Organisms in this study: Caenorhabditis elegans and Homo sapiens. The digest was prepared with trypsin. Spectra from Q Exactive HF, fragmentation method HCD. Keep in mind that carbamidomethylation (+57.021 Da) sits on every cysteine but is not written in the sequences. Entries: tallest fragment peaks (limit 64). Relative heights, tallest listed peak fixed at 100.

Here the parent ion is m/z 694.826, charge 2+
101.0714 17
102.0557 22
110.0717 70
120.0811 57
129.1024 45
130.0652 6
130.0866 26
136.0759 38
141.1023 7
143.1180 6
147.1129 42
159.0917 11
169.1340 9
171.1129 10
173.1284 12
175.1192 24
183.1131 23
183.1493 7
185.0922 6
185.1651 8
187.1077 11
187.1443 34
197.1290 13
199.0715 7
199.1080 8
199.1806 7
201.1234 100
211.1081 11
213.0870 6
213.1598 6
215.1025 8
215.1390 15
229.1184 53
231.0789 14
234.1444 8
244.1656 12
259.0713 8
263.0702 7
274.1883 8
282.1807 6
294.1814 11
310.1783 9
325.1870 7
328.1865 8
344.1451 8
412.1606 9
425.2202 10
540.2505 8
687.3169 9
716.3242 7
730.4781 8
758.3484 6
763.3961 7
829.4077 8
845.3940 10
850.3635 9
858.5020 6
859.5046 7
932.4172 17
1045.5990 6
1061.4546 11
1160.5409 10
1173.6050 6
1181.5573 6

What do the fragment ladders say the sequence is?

Charge 2+ and m/z 694.826 put the neutral mass of the precursor at 1387.637 Da.

y series, read from the C-terminus, beginning at water plus a proton (19.018):
y1 147.1129: +128.0951 = K
y2 294.1814: +147.0685 = F
y3 425.2202: +131.0388 = M
y4 540.2505: +115.0303 = D
y5 687.3169: +147.0664 = F
y6 758.3484: +71.0315 = A
y7 845.3940: +87.0456 = S
y8 932.4172: +87.0232 = S
y9 1061.4546: +129.0374 = E
y10 1160.5409: +99.0863 = V
Delta (MH+ - last y): 228.10 = possibly D + L/I, or E + V, or M + P, or N + N

b ions read from the N-terminal end; the starting point is a proton (1.007):
b2 229.1184: +228.1111 = possibly D + L/I, or E + V, or M + P
b3 328.1865: +99.0681 = V

These singly charged ions give only part of the sequence: <gap 228.1111>VESSAFDMFK.

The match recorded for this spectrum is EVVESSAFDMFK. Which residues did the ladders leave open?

EV accounts for the 228.1111 gap (calc. 228.111).
The whole peptide comes to 1387.633 Da, against 1387.637 measured.

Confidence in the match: firm
Annotation:
  102.0557 a1
  120.0811 F immonium
  129.1024 y1-H2O
  130.0866 y1-NH3
  147.1129 y1
  201.1234 a2
  211.1081 b2-H2O
  229.1184 b2
  294.1814 y2
  310.1783 b3-H2O
  328.1865 b3
  425.2202 y3
  540.2505 y4
  687.3169 y5
  758.3484 y6
  845.3940 y7
  932.4172 y8
  1061.4546 y9
  1160.5409 y10